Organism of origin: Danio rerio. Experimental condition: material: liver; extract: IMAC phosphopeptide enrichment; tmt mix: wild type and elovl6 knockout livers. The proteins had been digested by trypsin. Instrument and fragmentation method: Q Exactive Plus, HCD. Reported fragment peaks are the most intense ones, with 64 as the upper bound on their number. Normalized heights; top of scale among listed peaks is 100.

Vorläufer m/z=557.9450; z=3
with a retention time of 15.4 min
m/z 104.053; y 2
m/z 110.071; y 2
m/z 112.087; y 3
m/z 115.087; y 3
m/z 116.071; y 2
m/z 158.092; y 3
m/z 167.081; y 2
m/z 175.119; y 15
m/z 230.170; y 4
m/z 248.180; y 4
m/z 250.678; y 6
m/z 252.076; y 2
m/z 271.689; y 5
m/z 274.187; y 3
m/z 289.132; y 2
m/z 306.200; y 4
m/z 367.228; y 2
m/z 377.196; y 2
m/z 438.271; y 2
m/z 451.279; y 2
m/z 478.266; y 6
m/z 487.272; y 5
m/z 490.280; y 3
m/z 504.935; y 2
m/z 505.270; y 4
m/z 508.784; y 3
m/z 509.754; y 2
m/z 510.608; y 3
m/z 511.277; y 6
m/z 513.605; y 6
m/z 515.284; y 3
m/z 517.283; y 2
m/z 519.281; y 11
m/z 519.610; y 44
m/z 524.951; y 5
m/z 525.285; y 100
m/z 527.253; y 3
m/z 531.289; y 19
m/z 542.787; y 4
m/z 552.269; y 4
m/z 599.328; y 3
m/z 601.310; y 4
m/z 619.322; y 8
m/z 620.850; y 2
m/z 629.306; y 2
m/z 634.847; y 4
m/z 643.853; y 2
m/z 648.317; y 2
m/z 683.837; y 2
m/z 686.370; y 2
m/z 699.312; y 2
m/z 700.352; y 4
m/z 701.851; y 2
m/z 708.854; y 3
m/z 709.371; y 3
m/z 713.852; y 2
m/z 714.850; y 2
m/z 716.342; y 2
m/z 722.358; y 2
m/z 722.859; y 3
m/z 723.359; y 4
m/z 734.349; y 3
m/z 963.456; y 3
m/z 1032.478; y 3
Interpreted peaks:
175.119 → y1+ +R
377.196 → y3+ +AM
490.280 → y4+ +L
619.322 → y5+ +E
734.349 → y6+ +D
963.456 → y8+ +TQ
271.689 → b2++ +(tmt)-RR
709.371 → b3+ +S(ph)
527.253 → b6++ +TQD
648.317 → b8++ +EL
683.837 → b9++ +A
158.092 → y1-NH3+
289.132 → y2-NH3+
601.310 → y5-H2O+
716.342 → y6-H2O+
1032.478 → y9-H3PO4+
306.200 → b3-H3PO4++
478.266 → b6-H3PO4++
542.787 → b7-H3PO4++
599.328 → b8-H3PO4++
634.847 → b9-H3PO4++
525.285 → parent-H3PO4+++
552.269 → parent-NH3+++
104.053 → immonium M
112.087 → immonium R-NH3
230.170 → whole tag
Ranking:
1) (tmt)-RRS(ph)TQDELAMR 99%
PTMs: a TMT 6/10/11-plex tag on the N-terminus and phosphorylation on S3; Chemical formula: C61[13C]4H116N22[15N]O24PS; Monoisotopic mass: 1670.8126 Da; Share of listed intensity explained: 53%; Bond coverage: 8 of 10; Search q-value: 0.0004; From protein: Exosome complex component RRP4 (exosc2, F8W3K6); Protein's organism: Danio rerio; Residues the ladder does not order: R1-R2, T4-Q5